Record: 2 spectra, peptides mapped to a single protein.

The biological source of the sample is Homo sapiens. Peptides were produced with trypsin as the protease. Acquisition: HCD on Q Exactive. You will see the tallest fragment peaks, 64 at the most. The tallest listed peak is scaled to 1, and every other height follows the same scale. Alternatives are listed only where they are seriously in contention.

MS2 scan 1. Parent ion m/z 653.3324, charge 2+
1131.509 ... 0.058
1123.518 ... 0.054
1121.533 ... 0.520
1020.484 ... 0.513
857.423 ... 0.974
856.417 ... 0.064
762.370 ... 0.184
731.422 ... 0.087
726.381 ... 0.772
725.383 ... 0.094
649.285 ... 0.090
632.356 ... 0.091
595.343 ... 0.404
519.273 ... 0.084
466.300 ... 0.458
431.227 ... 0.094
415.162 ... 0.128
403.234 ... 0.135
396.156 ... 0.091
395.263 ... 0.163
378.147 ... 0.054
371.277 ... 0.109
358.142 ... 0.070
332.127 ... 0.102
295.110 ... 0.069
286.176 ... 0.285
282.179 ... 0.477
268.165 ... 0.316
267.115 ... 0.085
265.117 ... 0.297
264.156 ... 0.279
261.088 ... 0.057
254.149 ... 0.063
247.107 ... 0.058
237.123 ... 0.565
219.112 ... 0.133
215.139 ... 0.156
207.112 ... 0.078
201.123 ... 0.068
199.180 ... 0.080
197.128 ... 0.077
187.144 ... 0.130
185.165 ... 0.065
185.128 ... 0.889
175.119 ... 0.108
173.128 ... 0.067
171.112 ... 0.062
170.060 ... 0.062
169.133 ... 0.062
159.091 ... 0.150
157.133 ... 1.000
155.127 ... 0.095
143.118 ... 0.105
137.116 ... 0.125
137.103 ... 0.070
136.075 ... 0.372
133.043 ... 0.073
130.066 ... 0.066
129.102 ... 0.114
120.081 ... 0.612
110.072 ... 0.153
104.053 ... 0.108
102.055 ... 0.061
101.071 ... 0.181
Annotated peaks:
m/z 282.179: y2+
m/z 395.263: y3+
m/z 466.300: y4+
m/z 595.343: y5+
m/z 726.381: y6+
m/z 857.423: y7+
m/z 1020.484: y8+
m/z 185.128: b2+
m/z 286.176: b3+
m/z 1121.533: b10+
m/z 268.165: b3-H2O+
m/z 431.227: b4-H2O+
m/z 157.133: a2+
m/z 187.144: internal LT-CO
m/z 197.128: internal LT-H2O
m/z 215.139: internal LT
m/z 237.123: internal TY-CO
m/z 247.107: internal TY-H2O
m/z 261.088: internal ME
m/z 265.117: internal TY
m/z 267.115: internal YM-CO
m/z 295.110: internal YM
m/z 332.127: internal MEA
m/z 378.147: internal TYM-H2O
m/z 396.156: internal TYM
m/z 102.055: immonium E
m/z 104.053: immonium M
m/z 136.075: immonium Y
Top candidate: ALTYMMEALPR[+10.0083]
Probability correct: 99%

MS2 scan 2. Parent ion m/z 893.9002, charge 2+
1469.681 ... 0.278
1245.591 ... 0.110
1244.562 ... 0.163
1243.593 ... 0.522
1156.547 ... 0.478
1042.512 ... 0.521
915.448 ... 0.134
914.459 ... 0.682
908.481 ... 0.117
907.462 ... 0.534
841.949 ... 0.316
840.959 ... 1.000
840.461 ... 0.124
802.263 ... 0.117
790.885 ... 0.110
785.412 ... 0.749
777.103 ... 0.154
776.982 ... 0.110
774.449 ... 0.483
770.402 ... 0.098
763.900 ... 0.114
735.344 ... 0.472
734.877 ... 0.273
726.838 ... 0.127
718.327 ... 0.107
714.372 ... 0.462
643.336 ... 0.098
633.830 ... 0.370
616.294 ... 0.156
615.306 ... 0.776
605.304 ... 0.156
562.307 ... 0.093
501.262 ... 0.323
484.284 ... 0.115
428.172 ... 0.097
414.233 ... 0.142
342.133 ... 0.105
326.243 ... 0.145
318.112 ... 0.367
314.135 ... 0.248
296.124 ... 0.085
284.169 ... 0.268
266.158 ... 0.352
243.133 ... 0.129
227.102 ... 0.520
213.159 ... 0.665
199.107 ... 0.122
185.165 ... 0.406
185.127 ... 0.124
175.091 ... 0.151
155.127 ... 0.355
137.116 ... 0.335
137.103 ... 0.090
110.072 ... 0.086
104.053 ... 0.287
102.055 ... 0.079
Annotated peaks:
m/z 185.127: y1+
m/z 414.233: y4+
m/z 501.262: y5+
m/z 615.306: y6+
m/z 714.372: y7+
m/z 785.412: y8+
m/z 914.459: y9+
m/z 1042.512: y10+
m/z 1156.547: y11+
m/z 1243.593: y12+
m/z 1469.681: y14+
m/z 735.344: y14++
m/z 318.112: b3+
m/z 726.838: y14-NH3++
m/z 175.091: a2+
m/z 199.107: internal PE-CO
m/z 227.102: internal PE
m/z 296.124: internal PES-H2O
m/z 314.135: internal PES
m/z 102.055: immonium E
m/z 104.053: immonium M
Top candidate: MADPESNQEAVNSSAAR[+10.0083]
Probability correct: 99%

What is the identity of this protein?
E3 ubiquitin-protein ligase TRIP12 (TRIP12, Q14669).